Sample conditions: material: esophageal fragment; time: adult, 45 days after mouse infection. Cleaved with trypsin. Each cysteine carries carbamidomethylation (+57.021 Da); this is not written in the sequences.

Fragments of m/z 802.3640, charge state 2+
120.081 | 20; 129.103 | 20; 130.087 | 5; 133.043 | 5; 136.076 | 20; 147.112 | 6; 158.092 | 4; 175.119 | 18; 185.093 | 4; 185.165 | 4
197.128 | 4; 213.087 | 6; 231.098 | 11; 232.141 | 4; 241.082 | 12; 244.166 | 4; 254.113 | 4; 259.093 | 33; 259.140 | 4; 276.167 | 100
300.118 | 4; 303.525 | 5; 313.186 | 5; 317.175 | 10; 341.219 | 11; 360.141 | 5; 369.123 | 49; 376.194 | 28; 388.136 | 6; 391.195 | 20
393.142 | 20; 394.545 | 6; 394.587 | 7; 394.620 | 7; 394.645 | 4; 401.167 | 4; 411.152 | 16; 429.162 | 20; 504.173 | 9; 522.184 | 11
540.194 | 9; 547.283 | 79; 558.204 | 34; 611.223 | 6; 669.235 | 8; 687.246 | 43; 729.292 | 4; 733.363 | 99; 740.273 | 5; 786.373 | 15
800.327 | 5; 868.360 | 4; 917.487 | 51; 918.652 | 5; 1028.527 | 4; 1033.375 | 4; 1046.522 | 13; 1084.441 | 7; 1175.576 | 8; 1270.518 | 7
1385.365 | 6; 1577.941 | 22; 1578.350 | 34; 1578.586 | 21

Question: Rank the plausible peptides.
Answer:
- (pyro)-QSTEEELAWGVDTR | confident

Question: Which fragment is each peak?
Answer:
| m/z | ion |
|---|---|
| 158.09 | y1-NH3 |
| 175.12 | y1 |
| 213.09 | internal TE-H2O |
| 231.10 | internal TE |
| 241.08 | internal EE-H2O |
| 259.09 | internal EE |
| 259.14 | y2-NH3 |
| 276.17 | y2 |
| 300.12 | b3 |
| 360.14 | internal TEE |
| 388.14 | internal EEE |
| 391.20 | y3 |
| 401.17 | a4 |
| 411.15 | b4-H2O |
| 429.16 | b4 |
| 540.19 | b5-H2O |
| 547.28 | y5 |
| 558.20 | b5 |
| 669.24 | b6-H2O |
| 687.25 | b6 |
| 733.36 | y6 |
| 800.33 | b7 |
| 917.49 | y8 |
| 1046.52 | y9 |
| 1175.58 | y10 |

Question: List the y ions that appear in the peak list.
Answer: y1, y2, y3, y5, y6, y8, y9 and y10.

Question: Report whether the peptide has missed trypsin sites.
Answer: None.